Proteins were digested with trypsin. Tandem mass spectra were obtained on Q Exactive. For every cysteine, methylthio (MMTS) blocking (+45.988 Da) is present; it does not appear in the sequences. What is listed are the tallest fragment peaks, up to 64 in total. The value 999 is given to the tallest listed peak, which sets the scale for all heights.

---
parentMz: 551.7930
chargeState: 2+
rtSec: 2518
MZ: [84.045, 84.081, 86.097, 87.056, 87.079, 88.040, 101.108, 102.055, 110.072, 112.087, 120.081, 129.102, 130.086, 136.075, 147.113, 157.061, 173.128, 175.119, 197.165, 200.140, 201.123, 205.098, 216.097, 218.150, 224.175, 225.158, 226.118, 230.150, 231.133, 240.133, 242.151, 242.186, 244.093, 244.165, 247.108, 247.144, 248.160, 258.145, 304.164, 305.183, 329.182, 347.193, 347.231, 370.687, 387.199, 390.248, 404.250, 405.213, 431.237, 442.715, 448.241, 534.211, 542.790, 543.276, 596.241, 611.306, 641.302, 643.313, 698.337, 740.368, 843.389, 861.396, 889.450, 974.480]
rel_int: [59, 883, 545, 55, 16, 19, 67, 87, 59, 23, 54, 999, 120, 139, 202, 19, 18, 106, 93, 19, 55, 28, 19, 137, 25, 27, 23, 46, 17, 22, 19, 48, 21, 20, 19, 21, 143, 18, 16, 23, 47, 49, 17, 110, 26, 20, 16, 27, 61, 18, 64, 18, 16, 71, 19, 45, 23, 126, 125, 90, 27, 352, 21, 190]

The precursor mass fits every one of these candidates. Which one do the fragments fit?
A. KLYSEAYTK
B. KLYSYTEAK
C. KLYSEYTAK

Answer B: KLYSYTEAK. Counting the matched b and y ions gives 7 for A, 9 for B and 7 for C.

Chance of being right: 0.99
Ion assignments: y1-H2O at 129.10, immonium K-NH3 at 84.08, immonium L/I at 86.10, y7 at 861.40, y1 at 147.11, y8 at 974.48, immonium Y at 136.08, y2 at 218.15, y6 at 698.34, y1-NH3 at 130.09, immonium E at 102.06, p-NH3^2 at 543.28, a1 at 101.11, y4 at 448.24, immonium E-H2O at 84.05, y2-NH3 at 201.12, y3 at 347.19, b2 at 242.19, y3-H2O at 329.18, y5 at 611.31, b2-NH3 at 225.16, y7-H2O at 843.39, b2-H2O at 224.18, y2-H2O at 200.14, p-H2O^2 at 542.79